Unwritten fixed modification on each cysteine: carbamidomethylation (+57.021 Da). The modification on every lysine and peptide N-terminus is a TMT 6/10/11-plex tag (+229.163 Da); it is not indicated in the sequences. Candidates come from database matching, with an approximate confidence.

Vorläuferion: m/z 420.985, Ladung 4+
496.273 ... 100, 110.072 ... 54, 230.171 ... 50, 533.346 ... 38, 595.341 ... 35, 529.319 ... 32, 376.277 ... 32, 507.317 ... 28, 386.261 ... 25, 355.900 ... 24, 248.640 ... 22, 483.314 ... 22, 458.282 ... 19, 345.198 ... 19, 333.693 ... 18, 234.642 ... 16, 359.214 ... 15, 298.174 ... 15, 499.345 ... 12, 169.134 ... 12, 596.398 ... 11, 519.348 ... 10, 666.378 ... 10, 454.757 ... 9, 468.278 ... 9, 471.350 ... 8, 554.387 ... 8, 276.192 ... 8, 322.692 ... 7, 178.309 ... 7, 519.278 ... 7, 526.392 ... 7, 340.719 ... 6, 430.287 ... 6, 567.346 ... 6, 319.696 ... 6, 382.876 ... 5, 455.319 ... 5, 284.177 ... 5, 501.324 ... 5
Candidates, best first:
1. DLAHIEEHMK (99%)
Calculated monoisotopic mass: 1679.9071 Da | Explained intensity: 40% | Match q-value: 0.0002 | Stretches of unproven order: I5-E6
Peak annotations:
496.273 ... 100 "unknown", 110.072 ... 54 "imm H", 230.171 ... 50 "whole tag", 533.346 ... 38 "unknown", 595.341 ... 35 "unknown", 529.319 ... 32 "b3", 376.277 ... 32 "y1", 507.317 ... 28 "y2", 386.261 ... 25 "unknown", 355.900 ... 24 "unknown", 248.640 ... 22 "unknown", 483.314 ... 22 "unknown", 458.282 ... 19 "b2", 345.198 ... 19 "b1", 333.693 ... 18 "b4++", 234.642 ... 16 "unknown", 359.214 ... 15 "unknown", 298.174 ... 15 "unknown", 499.345 ... 12 "unknown", 169.134 ... 12 "unknown", 596.398 ... 11 "unknown", 519.348 ... 10 "unknown", 666.378 ... 10 "b4", 454.757 ... 9 "b6++", 468.278 ... 9 "unknown", 471.350 ... 8 "unknown", 554.387 ... 8 "unknown", 276.192 ... 8 "unknown", 322.692 ... 7 "y3++", 178.309 ... 7 "unknown", 519.278 ... 7 "b7++", 526.392 ... 7 "unknown", 340.719 ... 6 "unknown", 430.287 ... 6 "a2", 567.346 ... 6 "unknown", 319.696 ... 6 "unknown", 382.876 ... 5 "unknown", 455.319 ... 5 "unknown", 284.177 ... 5 "unknown", 501.324 ... 5 "a3"

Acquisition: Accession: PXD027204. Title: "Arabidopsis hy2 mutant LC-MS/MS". Material from Arabidopsis thaliana was analysed. Experimental condition: strain: Col-4; material: seedlings; genotype: wild type; medium: half-strength Murashige and Skoog, 1% sucrose, agar; fraction: 5. Digestion: trypsin. Run on Orbitrap Fusion Lumos, fragmented with HCD.